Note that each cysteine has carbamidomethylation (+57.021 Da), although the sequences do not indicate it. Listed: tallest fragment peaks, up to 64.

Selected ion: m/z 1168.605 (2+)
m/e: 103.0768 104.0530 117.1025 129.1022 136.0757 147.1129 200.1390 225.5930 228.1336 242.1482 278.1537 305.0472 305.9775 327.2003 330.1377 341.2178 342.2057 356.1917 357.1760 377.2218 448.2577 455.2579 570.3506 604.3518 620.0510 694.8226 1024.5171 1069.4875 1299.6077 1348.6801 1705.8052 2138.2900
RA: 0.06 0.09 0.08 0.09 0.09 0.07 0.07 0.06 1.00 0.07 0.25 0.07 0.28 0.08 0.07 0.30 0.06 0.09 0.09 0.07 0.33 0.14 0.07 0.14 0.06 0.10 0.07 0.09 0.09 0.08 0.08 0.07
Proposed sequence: VQLNIQDLLQM(+15.99)QYEGVAVMK
Match confidence: confident
Mods: oxidation on M11; Formula: C102H170N26O32S2; Calculated monoisotopic mass: 2335.1916 Da; Bond coverage: 10 of 19; Protein: Ras GTPase-activating-like protein IQGAP2 (IQGAP2, Q13576); Measured neutral mass: 2335.195 Da; Stretches of unproven order: V1-Q2, I5-L9, Q10-M11, Q12-E14, G15-V16
Assignments:
* 228.1336 = b2
* 448.2577 = y4
* 341.2178 = b3
* 278.1537 = y2
* 455.2579 = b4
* 604.3518 = y6
* 1299.6077 = y11
* 104.0530 = imm. M
* 357.1760 = int(IQD)
* 356.1917 = int(QLN)
* 129.1022 = y1-H2O
* 136.0757 = imm. Y
* 327.2003 = int(GVAV)
* 147.1129 = y1
* 1024.5171 = y9
* 377.2218 = y3
* 200.1390 = a2
* 242.1482 = int(QL)

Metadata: The biological material was derived from Homo sapiens. Digestion protease: trypsin. These spectra were measured on Q Exactive HF.